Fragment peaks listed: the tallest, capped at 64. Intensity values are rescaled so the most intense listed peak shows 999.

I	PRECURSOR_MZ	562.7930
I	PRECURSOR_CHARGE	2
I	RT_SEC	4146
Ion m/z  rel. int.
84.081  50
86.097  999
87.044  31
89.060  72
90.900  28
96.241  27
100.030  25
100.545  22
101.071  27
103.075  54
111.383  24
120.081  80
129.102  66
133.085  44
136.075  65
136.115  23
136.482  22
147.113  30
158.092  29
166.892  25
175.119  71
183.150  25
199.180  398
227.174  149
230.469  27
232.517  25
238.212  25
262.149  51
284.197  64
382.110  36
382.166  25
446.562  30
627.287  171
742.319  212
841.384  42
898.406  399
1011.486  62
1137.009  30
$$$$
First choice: LLGVDCYVSR 99%
Modified residues: none
Molecular formula: C49H81N13O15S
Theoretical neutral mass: 1123.5696 Da
Mass error: +1.7 ppm
Matched intensity: 76%
Backbone bonds with an ion: 7 of 9
Precursor neutral mass: 1123.571 Da
What each peak is: y1 = 175.12, y2 = 262.15, y5 = 627.29, y6 = 742.32, y7 = 841.38, y8 = 898.41, y9 = 1011.49, b2 = 227.17, b3 = 284.20, y1-NH3 = 158.09, a2 = 199.18, immonium L/I = 86.10, immonium Y = 136.08

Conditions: The digest was prepared with trypsin. Run on Q Exactive, fragmented with HCD.